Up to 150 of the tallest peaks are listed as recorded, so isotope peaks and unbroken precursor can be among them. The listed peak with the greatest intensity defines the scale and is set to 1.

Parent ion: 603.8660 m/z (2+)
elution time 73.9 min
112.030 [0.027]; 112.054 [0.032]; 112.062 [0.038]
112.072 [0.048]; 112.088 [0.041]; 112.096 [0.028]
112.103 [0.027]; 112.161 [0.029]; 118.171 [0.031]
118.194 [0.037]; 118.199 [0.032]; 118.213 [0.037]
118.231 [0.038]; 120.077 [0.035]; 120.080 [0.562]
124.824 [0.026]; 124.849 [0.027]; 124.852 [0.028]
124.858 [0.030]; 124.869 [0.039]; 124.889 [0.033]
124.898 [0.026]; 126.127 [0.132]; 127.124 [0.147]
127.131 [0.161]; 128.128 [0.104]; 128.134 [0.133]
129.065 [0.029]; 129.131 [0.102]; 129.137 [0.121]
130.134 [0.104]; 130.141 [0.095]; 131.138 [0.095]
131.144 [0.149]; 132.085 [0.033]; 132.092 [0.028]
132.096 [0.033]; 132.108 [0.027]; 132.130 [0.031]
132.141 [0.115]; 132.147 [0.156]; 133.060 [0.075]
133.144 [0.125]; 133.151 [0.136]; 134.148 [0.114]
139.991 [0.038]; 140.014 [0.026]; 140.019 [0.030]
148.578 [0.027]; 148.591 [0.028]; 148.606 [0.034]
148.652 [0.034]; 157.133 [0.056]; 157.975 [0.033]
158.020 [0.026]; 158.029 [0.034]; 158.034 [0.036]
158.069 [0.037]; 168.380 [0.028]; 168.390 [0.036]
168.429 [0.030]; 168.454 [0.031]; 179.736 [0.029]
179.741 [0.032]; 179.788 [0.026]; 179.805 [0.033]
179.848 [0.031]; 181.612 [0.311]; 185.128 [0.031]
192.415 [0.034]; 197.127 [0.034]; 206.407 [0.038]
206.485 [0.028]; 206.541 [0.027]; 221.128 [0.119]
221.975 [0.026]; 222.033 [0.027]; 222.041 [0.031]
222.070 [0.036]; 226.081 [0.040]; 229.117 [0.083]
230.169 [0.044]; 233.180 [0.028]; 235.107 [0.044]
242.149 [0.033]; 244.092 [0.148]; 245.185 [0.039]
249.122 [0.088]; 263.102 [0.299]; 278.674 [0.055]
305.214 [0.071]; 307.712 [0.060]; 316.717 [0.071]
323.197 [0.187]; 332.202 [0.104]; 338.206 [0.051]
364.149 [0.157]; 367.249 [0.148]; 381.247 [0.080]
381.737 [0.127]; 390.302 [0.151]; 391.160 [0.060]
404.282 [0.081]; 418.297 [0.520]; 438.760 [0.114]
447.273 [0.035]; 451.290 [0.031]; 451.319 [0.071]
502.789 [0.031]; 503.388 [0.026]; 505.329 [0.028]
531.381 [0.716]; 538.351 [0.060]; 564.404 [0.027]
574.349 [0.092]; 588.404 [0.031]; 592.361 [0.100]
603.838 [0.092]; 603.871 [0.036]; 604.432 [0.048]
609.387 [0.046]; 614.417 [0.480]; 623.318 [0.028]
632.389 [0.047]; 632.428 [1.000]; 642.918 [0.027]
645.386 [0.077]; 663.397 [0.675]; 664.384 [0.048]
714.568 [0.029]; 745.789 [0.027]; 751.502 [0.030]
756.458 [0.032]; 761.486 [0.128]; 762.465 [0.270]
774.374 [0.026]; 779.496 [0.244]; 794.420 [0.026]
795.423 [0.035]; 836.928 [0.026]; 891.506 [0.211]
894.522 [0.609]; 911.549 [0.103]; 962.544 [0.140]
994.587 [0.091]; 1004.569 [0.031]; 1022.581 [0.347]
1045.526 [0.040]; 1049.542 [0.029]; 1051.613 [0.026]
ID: (tmtpro)-VTSAVEALL
Match confidence: secure, 99%
Other contenders: none
Mods: a TMTpro tag on the N-terminus
Molecular formula: C48[13C]7H96N10[15N]2O17
Calculated mass: 1205.7192 Da
Explained intensity: 27%
Bond coverage: 7 of 8
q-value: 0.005
Protein's organism: Homo sapiens
Precursor neutral mass: 1205.717 Da
Termini: one end was not made by the enzyme
Ions assigned:
126.127 → tag reporter
127.124 → tag reporter
127.131 → tag reporter
128.128 → tag reporter
128.134 → tag reporter
129.131 → tag reporter
129.137 → tag reporter
130.134 → tag reporter
130.141 → tag reporter
131.138 → tag reporter
131.144 → tag reporter
132.141 → tag reporter
132.147 → tag reporter
133.144 → tag reporter
133.151 → tag reporter
134.148 → tag reporter
245.185 → y2
305.214 → cleaved tag
404.282 → b1
505.329 → b2
574.349 → b3-H2O
592.361 → b3
645.386 → b4-H2O
663.397 → b4
762.465 → b5
891.506 → b6
962.544 → b7

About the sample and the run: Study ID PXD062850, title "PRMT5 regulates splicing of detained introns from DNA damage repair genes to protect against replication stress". Sample from Homo sapiens. Sample conditions: material: Merkel cell carcinoma cells. Digest: trypsin. Instrument and fragmentation method: Orbitrap Eclipse, HCD.